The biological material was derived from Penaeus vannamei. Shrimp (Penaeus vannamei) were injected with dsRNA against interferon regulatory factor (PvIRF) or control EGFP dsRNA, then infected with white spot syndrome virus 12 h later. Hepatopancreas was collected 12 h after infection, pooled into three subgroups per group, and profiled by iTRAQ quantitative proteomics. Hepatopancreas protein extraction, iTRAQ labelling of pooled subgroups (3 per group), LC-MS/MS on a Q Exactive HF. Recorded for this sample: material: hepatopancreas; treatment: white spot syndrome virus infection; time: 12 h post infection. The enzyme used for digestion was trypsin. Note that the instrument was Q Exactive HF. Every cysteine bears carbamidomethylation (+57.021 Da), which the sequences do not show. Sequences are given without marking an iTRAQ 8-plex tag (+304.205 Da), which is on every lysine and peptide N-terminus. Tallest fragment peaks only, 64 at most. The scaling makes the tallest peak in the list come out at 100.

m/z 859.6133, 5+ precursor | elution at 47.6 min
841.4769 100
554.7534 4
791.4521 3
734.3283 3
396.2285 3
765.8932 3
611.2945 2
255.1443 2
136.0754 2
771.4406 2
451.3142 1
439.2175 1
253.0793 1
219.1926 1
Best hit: VTVPIVSDDECRDAYGQSDIEDSM(+15.99)ICAGVPEGGK
Estimated confidence: possible
Next best: n/a
Explained peaks:
841.4769 100 "none"
554.7534 4 "none"
791.4521 3 "y(5)"
734.3283 3 "none"
396.2285 3 "y(5)^2+"
765.8932 3 "none"
611.2945 2 "none"
255.1443 2 "none"
136.0754 2 "immonium Y"
771.4406 2 "none"
451.3142 1 "y(1)"
439.2175 1 "none"
253.0793 1 "none"
219.1926 1 "none"